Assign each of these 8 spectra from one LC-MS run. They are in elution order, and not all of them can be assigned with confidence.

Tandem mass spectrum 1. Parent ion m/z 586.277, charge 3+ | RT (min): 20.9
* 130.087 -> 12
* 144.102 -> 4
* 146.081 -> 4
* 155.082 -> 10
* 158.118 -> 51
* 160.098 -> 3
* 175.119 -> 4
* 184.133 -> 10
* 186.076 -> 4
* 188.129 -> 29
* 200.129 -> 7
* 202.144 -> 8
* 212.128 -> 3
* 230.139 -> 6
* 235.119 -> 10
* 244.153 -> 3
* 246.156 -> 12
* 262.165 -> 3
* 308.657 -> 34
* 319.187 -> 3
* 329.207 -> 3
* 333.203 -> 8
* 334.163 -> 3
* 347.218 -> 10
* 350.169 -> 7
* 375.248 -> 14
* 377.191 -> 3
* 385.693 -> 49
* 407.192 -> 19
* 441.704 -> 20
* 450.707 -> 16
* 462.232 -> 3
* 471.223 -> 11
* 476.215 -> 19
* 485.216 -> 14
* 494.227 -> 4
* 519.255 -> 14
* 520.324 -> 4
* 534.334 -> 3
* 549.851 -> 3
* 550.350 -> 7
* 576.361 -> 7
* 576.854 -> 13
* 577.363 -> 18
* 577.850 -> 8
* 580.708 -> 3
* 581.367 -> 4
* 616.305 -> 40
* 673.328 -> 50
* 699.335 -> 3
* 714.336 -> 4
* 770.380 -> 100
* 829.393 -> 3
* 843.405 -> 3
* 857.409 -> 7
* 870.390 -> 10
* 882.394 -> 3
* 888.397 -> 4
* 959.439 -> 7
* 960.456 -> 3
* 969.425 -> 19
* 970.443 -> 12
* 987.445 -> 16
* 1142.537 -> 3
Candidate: (ac)-GPHHLDNSSPGPGSEAR
P(correct): 90%
From protein: Ataxin-2-like protein (ATXN2L, Q8WWM7)
Taxon: Homo sapiens
Peak assignments: internal-PG = 155.08, y1 = 175.12, internal-PH = 235.12, y2 = 246.16, y6++ = 308.66, b6++ = 350.17, y8++ = 385.69, b7++ = 407.19, b8-H2O++ = 441.70, b8++ = 450.71, y4 = 462.23, b9-H2O++ = 485.22, b9++ = 494.23, y5 = 519.26, y6 = 616.31, y7 = 673.33, internal-PHHLDN = 714.34, y8 = 770.38, y16++ = 829.39, y9 = 857.41, b8-H2O = 882.39, a9 = 959.44, b9-H2O = 969.43, b9 = 987.45

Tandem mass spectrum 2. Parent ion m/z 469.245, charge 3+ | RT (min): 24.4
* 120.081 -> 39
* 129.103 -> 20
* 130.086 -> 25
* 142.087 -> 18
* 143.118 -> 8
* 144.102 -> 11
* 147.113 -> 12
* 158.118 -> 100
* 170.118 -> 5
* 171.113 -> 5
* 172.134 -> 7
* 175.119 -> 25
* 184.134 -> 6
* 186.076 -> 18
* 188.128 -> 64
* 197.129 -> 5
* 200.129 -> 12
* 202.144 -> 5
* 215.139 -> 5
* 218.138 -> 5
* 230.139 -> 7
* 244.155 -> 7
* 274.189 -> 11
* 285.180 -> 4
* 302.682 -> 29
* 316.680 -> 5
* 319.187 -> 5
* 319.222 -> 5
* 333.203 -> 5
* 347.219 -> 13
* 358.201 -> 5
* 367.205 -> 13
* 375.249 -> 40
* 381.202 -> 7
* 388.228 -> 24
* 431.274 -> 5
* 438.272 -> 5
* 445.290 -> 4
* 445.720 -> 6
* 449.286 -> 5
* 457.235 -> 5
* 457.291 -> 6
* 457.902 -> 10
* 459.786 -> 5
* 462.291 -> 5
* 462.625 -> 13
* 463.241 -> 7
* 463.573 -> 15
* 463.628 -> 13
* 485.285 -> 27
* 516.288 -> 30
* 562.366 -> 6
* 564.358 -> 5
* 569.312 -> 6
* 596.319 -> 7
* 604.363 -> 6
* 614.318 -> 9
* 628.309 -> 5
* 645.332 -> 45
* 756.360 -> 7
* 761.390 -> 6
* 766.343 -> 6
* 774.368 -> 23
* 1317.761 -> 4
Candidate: RKAEFEEQNVR
P(correct): 99%
From protein: CGG triplet repeat-binding protein 1 (CGGBP1, Q9UFW8)
Taxon: Homo sapiens
Peak assignments: imm F = 120.08, y1 = 175.12, y2 = 274.19, b5++ = 316.68, b6++ = 381.20, y3 = 388.23, b7++ = 445.72, a4 = 457.29, precursor-H2O+++ = 463.24, precursor-NH3+++ = 463.57, b4 = 485.29, y4 = 516.29, y5-NH3 = 628.31, y5 = 645.33, y6-H2O = 756.36, b6 = 761.39, y6 = 774.37

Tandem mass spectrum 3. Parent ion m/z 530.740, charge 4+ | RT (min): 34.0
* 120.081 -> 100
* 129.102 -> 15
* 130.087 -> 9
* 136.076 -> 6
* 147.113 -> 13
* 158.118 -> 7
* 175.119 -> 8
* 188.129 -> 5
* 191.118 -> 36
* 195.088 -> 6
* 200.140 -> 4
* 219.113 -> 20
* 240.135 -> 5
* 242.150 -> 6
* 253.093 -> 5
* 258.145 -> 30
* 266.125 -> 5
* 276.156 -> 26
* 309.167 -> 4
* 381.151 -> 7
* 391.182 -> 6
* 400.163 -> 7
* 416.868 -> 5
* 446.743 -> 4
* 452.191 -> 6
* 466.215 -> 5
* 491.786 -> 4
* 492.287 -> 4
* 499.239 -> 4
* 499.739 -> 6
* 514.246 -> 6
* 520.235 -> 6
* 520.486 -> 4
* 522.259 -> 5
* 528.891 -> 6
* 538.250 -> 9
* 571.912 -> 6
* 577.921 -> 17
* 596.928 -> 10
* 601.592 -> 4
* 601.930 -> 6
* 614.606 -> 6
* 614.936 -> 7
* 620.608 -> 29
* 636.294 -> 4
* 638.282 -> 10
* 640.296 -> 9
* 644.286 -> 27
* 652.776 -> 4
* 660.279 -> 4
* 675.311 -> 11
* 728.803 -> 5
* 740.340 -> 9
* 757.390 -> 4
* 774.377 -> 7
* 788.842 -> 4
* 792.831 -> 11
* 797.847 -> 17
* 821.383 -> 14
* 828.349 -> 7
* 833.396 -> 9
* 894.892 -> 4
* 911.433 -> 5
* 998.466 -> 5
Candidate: (ac)-FAAGHDAEGSHSHVHFDEK
P(correct): 90%
From protein: Adipose-secreted signaling protein (ADISSP, Q9GZN8)
Taxon: Homo sapiens
Peak assignments: imm F = 120.08, y1-H2O = 129.10, y1-NH3 = 130.09, y1 = 147.11, internal-GH = 195.09, internal-HD = 253.09, y2-H2O = 258.15, internal-AGH = 266.13, y2 = 276.16, internal-AGHD = 381.15, y3 = 391.18, internal-HFD = 400.16, y8++ = 499.74, y4-H2O = 520.24, y4 = 538.25, y15+++ = 577.92, y16+++ = 596.93, y17+++ = 620.61, y11++ = 640.30, y18+++ = 644.29, y5 = 675.31, y13++ = 740.34, y6 = 774.38, y14-H2O++ = 788.84, y14++ = 797.85, y16++ = 894.89, y7 = 911.43, y8 = 998.47

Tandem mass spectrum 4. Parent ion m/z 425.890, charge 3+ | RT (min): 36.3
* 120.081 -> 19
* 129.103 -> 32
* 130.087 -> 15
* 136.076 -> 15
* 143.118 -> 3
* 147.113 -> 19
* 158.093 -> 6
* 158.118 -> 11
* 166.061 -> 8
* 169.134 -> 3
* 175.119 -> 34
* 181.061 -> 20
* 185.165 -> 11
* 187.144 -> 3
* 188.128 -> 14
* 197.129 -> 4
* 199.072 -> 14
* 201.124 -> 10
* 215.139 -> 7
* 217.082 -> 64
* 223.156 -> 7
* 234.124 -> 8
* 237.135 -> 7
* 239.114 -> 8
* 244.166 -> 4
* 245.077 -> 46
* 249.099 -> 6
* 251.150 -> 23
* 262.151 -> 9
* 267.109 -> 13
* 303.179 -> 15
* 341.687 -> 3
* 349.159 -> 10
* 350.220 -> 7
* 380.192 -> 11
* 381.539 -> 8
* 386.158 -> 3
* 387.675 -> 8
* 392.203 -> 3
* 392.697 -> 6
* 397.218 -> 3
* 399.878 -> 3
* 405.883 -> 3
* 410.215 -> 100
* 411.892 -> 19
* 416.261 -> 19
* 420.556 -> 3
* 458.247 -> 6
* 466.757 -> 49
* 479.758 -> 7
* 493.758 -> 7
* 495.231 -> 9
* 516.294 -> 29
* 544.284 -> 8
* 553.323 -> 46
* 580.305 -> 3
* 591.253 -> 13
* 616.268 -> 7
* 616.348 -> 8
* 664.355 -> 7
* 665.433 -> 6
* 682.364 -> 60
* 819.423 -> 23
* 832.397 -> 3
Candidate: DQ(deam)VLHEHIQR
P(correct): 80%
Also possible: DQVLHEHIQR selected as M+1 (confidence 10%)
A deamidated peptide is hard to tell from a heavier isotope of the unmodified one.
From protein: GTPase-activating protein and VPS9 domain-containing protein 1 (GAPVD1, Q14C86)
Taxon: Homo sapiens
Peak assignments (best match): y1-NH3 = 158.09, y1 = 175.12, a2 = 217.08, internal-LH-CO = 223.16, internal-HE-CO = 239.11, b2 = 245.08, internal-HE-H2O = 249.10, internal-LH = 251.15, internal-HE = 267.11, y2 = 303.18, y5++ = 341.69, internal-VLH = 350.22, internal-LHE = 380.19, y6++ = 410.22, y3 = 416.26, y7-NH3++ = 458.25, y7++ = 466.76, y8++ = 516.29, y4 = 553.32, y5-H2O = 664.36, y5 = 682.36, y6 = 819.42

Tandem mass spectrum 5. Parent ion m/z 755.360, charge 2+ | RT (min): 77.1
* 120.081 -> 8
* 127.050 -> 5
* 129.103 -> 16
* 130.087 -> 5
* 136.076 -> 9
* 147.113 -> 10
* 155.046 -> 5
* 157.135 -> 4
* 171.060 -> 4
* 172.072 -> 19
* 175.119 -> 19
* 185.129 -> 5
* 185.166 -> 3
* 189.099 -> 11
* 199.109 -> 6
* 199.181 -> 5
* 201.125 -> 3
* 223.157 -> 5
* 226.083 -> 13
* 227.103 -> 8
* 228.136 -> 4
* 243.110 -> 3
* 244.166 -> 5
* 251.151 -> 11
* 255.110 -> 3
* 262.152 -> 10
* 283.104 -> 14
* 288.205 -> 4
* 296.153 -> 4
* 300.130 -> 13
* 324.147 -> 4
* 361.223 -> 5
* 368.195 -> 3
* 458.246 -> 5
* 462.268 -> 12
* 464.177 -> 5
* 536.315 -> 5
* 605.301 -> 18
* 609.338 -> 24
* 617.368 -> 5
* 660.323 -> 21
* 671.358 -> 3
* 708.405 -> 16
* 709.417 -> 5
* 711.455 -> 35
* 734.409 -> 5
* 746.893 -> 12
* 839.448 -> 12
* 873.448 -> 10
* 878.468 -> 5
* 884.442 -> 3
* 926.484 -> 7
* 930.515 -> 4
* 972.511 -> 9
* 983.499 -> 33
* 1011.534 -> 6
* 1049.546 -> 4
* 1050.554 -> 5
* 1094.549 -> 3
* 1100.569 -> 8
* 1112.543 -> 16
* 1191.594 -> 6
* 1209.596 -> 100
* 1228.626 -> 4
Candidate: GNQPEGSMVFTVSR selected as M+1
P(correct): 90%
From protein: E3 ubiquitin-protein ligase DTX3L (DTX3L, Q8TDB6)
Taxon: Homo sapiens
Peak assignments: imm F = 120.08, b2-NH3 = 155.05, b2 = 172.07, y1 = 175.12, internal-PE-CO = 199.11, internal-TV = 201.13, internal-PE = 227.10, internal-NQ = 243.11, y2 = 262.15, b3-NH3 = 283.10, b3 = 300.13, y3 = 361.22, y4 = 462.27, y11++ = 605.30, y5 = 609.34, y12-H2O++ = 660.32, y6 = 708.41, y7 = 839.45, y8 = 926.48, y9 = 983.50, y10 = 1112.54, y11-H2O = 1191.59, y11 = 1209.60

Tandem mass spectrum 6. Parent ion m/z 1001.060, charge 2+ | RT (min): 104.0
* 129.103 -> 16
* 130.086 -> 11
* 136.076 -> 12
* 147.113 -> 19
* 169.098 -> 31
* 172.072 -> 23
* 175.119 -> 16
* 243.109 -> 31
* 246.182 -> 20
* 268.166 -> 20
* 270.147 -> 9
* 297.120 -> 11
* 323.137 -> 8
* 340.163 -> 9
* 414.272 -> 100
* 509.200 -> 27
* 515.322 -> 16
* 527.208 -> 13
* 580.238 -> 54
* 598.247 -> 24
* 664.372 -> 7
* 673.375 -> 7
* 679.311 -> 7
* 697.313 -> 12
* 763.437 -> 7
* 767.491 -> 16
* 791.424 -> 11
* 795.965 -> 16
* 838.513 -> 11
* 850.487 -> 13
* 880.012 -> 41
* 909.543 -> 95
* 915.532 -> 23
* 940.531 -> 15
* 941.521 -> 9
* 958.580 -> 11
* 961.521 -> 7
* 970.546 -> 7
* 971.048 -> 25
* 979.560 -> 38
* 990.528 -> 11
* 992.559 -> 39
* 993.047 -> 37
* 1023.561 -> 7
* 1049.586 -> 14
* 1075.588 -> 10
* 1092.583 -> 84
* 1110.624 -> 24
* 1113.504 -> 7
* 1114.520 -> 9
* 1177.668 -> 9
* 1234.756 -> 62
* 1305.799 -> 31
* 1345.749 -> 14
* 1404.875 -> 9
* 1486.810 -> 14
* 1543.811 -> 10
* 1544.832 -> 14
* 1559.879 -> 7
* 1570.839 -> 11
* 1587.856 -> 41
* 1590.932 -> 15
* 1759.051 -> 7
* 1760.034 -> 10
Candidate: (carb)-QAPAPTVIRDPPSITPAVK
P(correct): 99%
From protein: Chromatin assembly factor 1 subunit B (CHAF1B, Q13112)
Taxon: Homo sapiens
Peak assignments: y1-H2O = 129.10, y1-NH3 = 130.09, y1 = 147.11, internal-AP = 169.10, b1 = 172.07, b2 = 243.11, y2 = 246.18, internal-PAV = 268.17, internal-APT = 270.15, b3-NH3 = 323.14, b3 = 340.16, y4 = 414.27, y5 = 515.32, y15++ = 795.97, y17++ = 880.01, y9 = 909.54, y18++ = 915.53, b10 = 1092.58, b14 = 1486.81, b15-NH3 = 1570.84, b15 = 1587.86, y15 = 1590.93

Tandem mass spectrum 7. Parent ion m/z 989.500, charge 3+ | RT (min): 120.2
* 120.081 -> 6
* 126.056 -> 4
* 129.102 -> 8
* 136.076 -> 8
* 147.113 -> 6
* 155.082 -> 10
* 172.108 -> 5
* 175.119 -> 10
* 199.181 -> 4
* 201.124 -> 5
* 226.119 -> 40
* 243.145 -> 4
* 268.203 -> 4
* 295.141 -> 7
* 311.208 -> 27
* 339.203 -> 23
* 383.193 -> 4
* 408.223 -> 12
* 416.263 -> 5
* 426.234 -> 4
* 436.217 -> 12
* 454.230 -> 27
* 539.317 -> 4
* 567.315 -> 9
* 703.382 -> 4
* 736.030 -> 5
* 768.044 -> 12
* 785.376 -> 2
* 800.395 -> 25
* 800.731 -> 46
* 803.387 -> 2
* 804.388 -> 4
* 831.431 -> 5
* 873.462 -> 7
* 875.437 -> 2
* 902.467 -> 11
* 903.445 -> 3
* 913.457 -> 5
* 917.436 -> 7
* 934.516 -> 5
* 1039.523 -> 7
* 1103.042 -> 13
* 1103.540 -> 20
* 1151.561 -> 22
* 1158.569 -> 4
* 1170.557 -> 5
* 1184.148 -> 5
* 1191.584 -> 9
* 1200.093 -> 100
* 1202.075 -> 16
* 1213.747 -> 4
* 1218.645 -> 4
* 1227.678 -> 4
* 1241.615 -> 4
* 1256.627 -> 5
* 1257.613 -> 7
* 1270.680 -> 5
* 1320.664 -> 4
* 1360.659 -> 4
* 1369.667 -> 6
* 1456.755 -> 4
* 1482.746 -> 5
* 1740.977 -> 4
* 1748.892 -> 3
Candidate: DLPGAIPPPMSAAHQLQAMHAQSAELQR selected as M+1
P(correct): 90%
From protein: Arginine-glutamic acid dipeptide repeats protein (RERE, Q9P2R6)
Taxon: Homo sapiens
Peak assignments: internal-PG = 155.08, y1 = 175.12, a2 = 201.12, internal-PGA = 226.12, internal-LPGA = 339.20, b4 = 383.19, y3 = 416.26, a5 = 426.23, b5-H2O = 436.22, b5 = 454.23, a6 = 539.32, b6 = 567.32, y6 = 703.38, y7 = 831.43, y8 = 902.47, y9 = 1039.52, y20++ = 1103.04, y20++ isotope = 1103.54, y21++ = 1151.56, y10 = 1170.56, y22-NH3++ = 1191.58, y22++ = 1200.09, b24-H2O++ = 1202.08, y11 = 1241.62, y23++ = 1256.63, y25++ = 1320.66, y26-NH3++ = 1360.66, y12 = 1369.67, y13 = 1482.75

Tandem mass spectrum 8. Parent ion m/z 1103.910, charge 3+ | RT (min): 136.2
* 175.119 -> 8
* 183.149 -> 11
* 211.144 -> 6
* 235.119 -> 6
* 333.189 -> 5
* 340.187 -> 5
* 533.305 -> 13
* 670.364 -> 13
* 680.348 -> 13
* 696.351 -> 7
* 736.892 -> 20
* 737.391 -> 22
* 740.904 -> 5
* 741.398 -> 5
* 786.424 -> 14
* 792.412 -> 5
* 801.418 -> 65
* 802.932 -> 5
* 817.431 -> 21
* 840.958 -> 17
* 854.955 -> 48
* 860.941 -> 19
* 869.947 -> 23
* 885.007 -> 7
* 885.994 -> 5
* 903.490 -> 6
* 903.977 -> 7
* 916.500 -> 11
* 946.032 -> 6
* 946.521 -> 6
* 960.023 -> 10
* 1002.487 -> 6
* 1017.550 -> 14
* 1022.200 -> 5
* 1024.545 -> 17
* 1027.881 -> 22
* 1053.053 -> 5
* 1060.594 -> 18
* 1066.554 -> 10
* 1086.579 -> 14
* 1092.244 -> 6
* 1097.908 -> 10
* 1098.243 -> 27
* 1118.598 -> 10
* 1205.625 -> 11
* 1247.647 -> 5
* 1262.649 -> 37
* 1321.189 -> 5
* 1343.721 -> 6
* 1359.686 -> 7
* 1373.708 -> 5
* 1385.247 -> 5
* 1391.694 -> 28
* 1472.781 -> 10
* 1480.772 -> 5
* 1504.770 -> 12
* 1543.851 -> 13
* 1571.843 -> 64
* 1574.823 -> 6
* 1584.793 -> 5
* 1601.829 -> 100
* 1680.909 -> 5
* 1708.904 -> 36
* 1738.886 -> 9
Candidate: LN(deam)SVQSSERPLFLVHPIEGSTTVFHSLASR
P(correct): 75%
Also possible: LNSVQ(deam)SSERPLFLVHPIEGSTTVFHSLASR (confidence 25%)
Too few site-determining ions to place the modification firmly.
From protein: Fatty acid synthase (FASN, P49327)
Taxon: Homo sapiens
Peak assignments (best match): y1 = 175.12, internal-PL-CO = 183.15, internal-PL = 211.14, internal-HP = 235.12, y3 = 333.19, internal-PIE = 340.19, y5 = 533.31, y6 = 670.36, b12++ = 680.35, y13++ = 696.35, b13++ = 736.89, b13++ isotope = 737.39, b14++ = 786.42, y15-H2O++ = 792.41, y15++ = 801.42, y7 = 817.43, b15++ = 854.96, y16-H2O++ = 860.94, y16++ = 869.95, b16++ = 903.49, y8 = 916.50, b17++ = 960.02, b9 = 1002.49, y9 = 1017.55, b18++ = 1024.55, y28+++ = 1027.88, b19++ = 1053.05, precursor-H2O+++ = 1097.91, precursor-NH3+++ = 1098.24, y10 = 1118.60, y11 = 1205.63, y12 = 1262.65, b12 = 1359.69, y13 = 1391.69, b13 = 1472.78, b27-NH3++ = 1480.77, y14 = 1504.77, a14 = 1543.85, b14 = 1571.84, y15-NH3 = 1584.79, y15 = 1601.83, a15 = 1680.91, b15 = 1708.90, y16 = 1738.89

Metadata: The origin of the sample is Homo sapiens. The sample: run type: fraction series; strain: HEK293; material: cells; dose: 250 µg peptide; fraction: 05. Peptides were produced with trypsin as the protease. The data were collected using HCD fragmentation.